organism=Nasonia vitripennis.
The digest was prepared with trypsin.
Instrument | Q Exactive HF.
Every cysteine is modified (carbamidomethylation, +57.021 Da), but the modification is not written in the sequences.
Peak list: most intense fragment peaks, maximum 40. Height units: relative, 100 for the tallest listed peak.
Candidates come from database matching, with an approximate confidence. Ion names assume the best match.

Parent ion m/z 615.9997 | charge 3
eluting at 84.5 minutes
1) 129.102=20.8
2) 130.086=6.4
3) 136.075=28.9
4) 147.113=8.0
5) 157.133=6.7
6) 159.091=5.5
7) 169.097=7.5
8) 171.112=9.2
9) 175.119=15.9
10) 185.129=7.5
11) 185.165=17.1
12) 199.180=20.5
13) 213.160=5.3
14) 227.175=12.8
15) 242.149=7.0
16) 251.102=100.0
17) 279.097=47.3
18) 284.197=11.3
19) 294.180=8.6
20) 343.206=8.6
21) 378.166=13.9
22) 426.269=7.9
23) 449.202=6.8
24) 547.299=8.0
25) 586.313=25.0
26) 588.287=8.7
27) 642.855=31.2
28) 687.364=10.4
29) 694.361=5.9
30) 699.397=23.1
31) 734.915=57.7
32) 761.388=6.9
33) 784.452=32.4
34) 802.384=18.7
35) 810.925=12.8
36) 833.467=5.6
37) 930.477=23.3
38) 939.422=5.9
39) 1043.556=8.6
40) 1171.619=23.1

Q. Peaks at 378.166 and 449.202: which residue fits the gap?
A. The step is 71.036; alanine (A) has residue mass 71.037 and matches it.

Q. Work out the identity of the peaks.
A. y1 +R at 175.119, y4 +FHE at 588.287, y6 +DV at 802.384, y7 +K at 930.477, y8 +I at 1043.556, y10 +GA at 1171.619, y10²⁺ at 586.313, y11²⁺ +I at 642.855, y12²⁺ +L at 699.397, y13²⁺ +A at 734.915, y14²⁺ +V at 784.452, b2 +DY at 279.097, b3 +V at 378.166, b4 +A at 449.202, a2 at 251.102, internal AL-CO at 157.133, internal VA at 171.112, internal AL at 185.129, internal LI-CO at 199.180, internal LI at 227.175, internal IGA at 242.149, internal VAL at 284.197, imm Y at 136.075

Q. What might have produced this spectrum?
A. DYVALIGAIKDVFHER
Confidence in the match: near certain

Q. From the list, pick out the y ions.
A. y1, y4, y6, y7, y8, y10, y11, y12, y13 and y14.

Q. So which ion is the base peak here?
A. The ion a2 gives the peak at m/z 251.102; it corresponds to the first 2 residues (DY), charge 1+, minus CO.